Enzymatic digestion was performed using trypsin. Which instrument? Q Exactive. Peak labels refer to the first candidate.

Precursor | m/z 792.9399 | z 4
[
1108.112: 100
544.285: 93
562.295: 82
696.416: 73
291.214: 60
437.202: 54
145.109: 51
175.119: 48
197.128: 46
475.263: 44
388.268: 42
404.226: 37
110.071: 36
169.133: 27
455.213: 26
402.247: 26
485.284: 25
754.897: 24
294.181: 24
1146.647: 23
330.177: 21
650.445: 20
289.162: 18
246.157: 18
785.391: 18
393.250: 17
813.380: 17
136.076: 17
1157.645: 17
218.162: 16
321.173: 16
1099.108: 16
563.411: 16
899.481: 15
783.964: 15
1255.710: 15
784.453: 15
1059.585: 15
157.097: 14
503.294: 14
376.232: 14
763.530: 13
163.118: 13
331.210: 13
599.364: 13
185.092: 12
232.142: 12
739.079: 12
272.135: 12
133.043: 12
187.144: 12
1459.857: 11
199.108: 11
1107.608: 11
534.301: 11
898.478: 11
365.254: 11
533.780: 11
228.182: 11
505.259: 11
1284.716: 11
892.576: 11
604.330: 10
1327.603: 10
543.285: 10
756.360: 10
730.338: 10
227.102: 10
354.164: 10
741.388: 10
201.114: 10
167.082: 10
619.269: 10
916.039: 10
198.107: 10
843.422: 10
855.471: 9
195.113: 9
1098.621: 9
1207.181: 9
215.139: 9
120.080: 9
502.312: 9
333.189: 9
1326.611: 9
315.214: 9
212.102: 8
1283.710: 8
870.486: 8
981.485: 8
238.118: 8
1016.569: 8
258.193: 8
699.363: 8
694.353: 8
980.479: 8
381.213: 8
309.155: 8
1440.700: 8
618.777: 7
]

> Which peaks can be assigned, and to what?
291.214 -> y1, 563.411 -> y2, 650.445 -> y3, 763.530 -> y4, 892.576 -> y5, 1459.857 -> y10, 916.039 -> y13 2+, 1059.585 -> y16 2+, 1108.112 -> y17 2+, 739.079 -> y17 3+, 1157.645 -> y18 2+, 1207.181 -> y19 2+, 1255.710 -> y20 2+, 246.157 -> b1, 333.189 -> b2, 404.226 -> b3, 475.263 -> b4, 562.295 -> b5, 855.471 -> b8, 1099.108 -> y17-H2O 2+, 544.285 -> b5-H2O, 218.162 -> a1, 376.232 -> a3, 534.301 -> a5, 294.181 -> internal PPV, 381.213 -> internal SPPV, 393.250 -> internal PPVV, 145.109 -> tag ion

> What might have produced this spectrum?
[iTRAQ4plex]-TSAASPPVVPSAEQSRPIVEEELSK[iTRAQ4plex]K[iTRAQ4plex]
Est. probability: 99%